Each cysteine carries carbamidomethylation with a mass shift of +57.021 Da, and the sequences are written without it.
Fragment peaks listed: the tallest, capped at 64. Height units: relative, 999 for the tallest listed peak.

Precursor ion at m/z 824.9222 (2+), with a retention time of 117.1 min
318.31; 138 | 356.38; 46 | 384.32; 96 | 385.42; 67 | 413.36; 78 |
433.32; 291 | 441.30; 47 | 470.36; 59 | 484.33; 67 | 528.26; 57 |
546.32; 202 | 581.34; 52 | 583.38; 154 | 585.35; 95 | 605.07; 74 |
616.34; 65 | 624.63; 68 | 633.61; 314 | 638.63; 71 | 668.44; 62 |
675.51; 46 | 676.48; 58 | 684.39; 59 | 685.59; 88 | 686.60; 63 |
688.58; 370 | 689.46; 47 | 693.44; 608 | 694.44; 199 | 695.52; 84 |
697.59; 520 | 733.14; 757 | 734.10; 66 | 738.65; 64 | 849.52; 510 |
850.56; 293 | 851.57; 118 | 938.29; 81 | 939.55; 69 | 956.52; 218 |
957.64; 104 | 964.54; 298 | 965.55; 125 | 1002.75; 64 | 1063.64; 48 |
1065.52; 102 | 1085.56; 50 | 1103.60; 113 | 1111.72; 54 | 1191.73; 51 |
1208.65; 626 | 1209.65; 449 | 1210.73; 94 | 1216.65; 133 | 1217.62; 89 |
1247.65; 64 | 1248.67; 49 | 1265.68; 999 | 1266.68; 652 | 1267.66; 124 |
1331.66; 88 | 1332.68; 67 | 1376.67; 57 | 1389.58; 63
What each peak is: y3 = 318.31, a4 = 356.38, b4 = 384.32, a5 = 413.36, y4 = 433.32, b5 = 441.30, y5-H2O = 528.26, y5 = 546.32, y11^2+ = 605.07, y12^2+ = 633.61, b7-NH3 = 668.44, y6-H2O = 675.51, y6-NH3 = 676.48, b7 = 685.59, y13-H2O^2+ = 688.58, y6 = 693.44, y6 isotope = 694.44, y13^2+ = 697.59, y14^2+ = 733.14, y8 = 849.52, y8 isotope = 850.56, b10-NH3 = 939.55, b10 = 956.52, b10 isotope = 957.64, y9 = 964.54, y9 isotope = 965.55, b11-H2O = 1085.56, b11 = 1103.60, y10 = 1111.72, y11 = 1208.65, y11 isotope = 1209.65, b12 = 1216.65, b12 isotope = 1217.62, y12-H2O = 1247.65, y12 = 1265.68, y12 isotope = 1266.68, b13 = 1331.66, b13 isotope = 1332.68, y13-NH3 = 1376.67
Proposed peptide: IAAQGPFDGVFIDGNK (99%)
Mods: none | Chemical formula: C75H113N19O23 | Calculated mass: 1647.8257 Da | Precursor mass error: +2.5 ppm | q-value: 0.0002 | Source protein: O-methyltransferase (Bd0381, Q6MQS9) | Measured neutral mass: 1647.830 Da

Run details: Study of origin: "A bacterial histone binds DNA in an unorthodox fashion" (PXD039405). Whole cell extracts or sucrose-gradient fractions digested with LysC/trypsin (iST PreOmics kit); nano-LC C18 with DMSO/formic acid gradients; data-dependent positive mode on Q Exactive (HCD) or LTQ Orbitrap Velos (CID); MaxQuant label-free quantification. Sample conditions: organism: Bdellovibrio bacteriovorus; material: cells; extract: sucrose gradient top fraction (soluble cytosolic proteins); method: LTQ Orbitrap Velos, CID, 120 min stepped gradient. Enzyme: trypsin. The technique used to fragment the peptides was CID. Fragment m/z values are accurate only to about 0.5.